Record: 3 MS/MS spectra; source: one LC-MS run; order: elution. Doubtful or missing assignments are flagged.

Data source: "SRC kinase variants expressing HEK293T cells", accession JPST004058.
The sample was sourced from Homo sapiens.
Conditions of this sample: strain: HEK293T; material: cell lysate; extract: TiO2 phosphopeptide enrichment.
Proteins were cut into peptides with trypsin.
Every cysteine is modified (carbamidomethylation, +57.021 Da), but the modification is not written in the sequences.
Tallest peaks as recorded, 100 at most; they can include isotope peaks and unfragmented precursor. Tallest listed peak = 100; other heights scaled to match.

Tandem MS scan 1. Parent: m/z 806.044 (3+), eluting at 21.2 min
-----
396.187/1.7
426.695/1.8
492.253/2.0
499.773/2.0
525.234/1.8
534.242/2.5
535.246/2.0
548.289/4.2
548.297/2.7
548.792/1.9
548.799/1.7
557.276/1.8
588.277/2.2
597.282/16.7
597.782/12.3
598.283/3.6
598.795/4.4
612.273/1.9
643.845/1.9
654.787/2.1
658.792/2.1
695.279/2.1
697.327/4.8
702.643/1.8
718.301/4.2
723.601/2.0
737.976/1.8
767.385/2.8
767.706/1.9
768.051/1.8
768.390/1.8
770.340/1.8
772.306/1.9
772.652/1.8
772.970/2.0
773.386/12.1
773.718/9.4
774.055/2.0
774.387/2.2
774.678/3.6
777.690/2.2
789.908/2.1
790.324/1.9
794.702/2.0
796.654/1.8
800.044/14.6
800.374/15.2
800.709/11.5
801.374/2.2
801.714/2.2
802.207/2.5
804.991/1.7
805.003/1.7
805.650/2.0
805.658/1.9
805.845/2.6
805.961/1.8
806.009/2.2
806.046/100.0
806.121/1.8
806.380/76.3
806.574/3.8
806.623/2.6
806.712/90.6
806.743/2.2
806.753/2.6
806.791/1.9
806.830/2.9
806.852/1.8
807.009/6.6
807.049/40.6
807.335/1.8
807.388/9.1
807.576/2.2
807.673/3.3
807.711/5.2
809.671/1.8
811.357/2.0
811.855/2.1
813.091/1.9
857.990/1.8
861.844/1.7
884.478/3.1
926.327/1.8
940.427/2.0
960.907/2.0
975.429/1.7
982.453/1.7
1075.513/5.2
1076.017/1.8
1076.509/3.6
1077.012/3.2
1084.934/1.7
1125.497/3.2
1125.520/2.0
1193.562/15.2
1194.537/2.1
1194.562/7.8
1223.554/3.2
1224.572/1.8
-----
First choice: EHASIDAQSGAGVPNPSTSAS(ph)PKK (prob. 70%); or EHASIDAQSGAGVPNPSTS(ph)ASPKK (prob. 15%); or something else (prob. 15%)
Protein's organism: Homo sapiens; Precursor neutral mass: 2415.110 Da
Assignments, taking the likeliest candidate:
396.187: int(PNPS)
426.695: b8++
499.773: y10-H3PO4++
525.234: b11-H2O++
534.242: b11++
548.297: y11-H3PO4++
548.799: y11-H3PO4++ 13C
588.277: y11-H2O++
597.282: y11++
597.782: y11++ 13C
598.283: y11++ 13C2
697.327: y6+
773.386: parent-H3PO4+++
773.718: parent-H3PO4+++ 13C
774.055: parent-H3PO4+++ 13C2
774.387: parent-H3PO4+++ 13C3
800.044: parent-H2O+++
800.374: parent-H2O+++ 13C
800.709: parent-H2O+++ 13C2
806.046: parent+++
806.380: parent+++ 13C
806.712: parent+++ 13C2
884.478: y9-H3PO4+
982.453: y9+
1075.513: y22++
1076.017: y22++ 13C
1193.562: y11+
1194.562: y11+ 13C
1223.554: b13+

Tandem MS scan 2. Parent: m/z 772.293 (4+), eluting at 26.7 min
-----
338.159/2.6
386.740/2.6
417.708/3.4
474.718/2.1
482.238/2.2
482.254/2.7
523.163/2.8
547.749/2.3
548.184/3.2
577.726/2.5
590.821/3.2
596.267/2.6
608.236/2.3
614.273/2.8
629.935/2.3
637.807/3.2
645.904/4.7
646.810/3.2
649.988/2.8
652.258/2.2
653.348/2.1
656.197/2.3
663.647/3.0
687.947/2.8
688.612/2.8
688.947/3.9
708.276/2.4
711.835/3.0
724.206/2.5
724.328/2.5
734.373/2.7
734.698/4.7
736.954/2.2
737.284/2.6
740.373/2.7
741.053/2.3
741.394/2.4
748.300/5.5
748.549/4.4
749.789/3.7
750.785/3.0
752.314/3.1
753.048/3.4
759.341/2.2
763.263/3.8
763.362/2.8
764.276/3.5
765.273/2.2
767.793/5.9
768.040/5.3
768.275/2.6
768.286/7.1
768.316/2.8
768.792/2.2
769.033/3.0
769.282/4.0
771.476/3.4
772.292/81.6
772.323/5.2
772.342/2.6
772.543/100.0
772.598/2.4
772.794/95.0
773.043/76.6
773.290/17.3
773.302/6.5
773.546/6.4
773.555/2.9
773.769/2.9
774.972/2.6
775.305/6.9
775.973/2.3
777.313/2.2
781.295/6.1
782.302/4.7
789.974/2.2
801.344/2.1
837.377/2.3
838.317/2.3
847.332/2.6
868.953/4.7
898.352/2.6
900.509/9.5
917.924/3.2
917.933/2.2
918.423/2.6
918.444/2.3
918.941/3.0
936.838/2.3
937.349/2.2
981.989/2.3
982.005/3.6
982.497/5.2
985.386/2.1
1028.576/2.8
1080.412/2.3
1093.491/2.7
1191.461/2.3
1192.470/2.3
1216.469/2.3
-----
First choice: CRDDSFFGETSHNY(ph)HKFDSEY(ph)ER (prob. 80%); or CRDDSFFGETSHNY(ph)HKFDS(ph)EYER (prob. 10%)
Protein's organism: Homo sapiens; Precursor neutral mass: 3085.143 Da
Assignments, taking the likeliest candidate:
608.236: b10++
687.947: b16+++
736.954: b17+++
737.284: b17+++ 13C
763.263: y5+
764.276: b6-NH3+
765.273: b6-NH3+ 13C
767.793: parent-H2O++++
768.040: parent-NH3++++
768.286: parent-NH3++++ 13C
768.316: b13-H2O++
772.292: parent++++
772.543: parent++++ 13C
772.794: parent++++ 13C2
773.043: parent++++ 13C3
775.305: b18+++
777.313: b13++
781.295: b6+
782.302: b6+ 13C
847.332: b20+++
985.386: b8+

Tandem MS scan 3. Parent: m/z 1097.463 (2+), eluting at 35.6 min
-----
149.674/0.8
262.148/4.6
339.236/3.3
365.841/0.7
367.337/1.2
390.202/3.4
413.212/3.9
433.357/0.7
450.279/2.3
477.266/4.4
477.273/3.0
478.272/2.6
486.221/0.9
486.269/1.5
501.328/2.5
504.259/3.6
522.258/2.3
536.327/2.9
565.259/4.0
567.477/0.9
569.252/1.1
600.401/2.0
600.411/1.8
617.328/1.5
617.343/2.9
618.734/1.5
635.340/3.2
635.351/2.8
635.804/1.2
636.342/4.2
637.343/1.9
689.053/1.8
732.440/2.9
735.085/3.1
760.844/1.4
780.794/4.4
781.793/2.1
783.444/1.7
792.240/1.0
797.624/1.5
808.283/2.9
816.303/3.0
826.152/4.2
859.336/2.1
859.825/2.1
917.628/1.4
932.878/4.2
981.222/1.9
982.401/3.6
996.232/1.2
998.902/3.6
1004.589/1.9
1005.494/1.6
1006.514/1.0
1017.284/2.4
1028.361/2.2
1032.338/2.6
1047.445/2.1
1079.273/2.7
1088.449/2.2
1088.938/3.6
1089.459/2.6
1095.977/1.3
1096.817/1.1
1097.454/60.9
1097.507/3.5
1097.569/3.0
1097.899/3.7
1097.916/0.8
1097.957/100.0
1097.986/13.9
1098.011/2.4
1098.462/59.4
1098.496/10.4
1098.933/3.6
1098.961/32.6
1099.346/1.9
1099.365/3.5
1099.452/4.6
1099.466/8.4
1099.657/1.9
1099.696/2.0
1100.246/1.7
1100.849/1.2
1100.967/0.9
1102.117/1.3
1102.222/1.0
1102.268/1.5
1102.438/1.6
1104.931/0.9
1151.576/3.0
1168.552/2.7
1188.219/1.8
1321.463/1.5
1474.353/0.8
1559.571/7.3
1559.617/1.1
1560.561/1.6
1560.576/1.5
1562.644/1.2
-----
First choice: LSYLSAPGSEYSMY(ph)STDSR (prob. 80%); or LSYLSAPGSEY(ph)SMYSTDSR (prob. 5%)
Protein's organism: Homo sapiens; Precursor neutral mass: 2192.911 Da
Assignments, taking the likeliest candidate:
262.148: y2+
477.273: b4+
565.259: y5+
617.328: b6-H2O+
635.340: b6+
808.283: y6+
859.336: y15++
1005.494: b10+
1088.449: parent-H2O++
1088.938: parent-NH3++
1097.454: parent++
1168.552: b11+
1559.571: y13+
1560.561: y13+ 13C
1560.576: y13+ 13C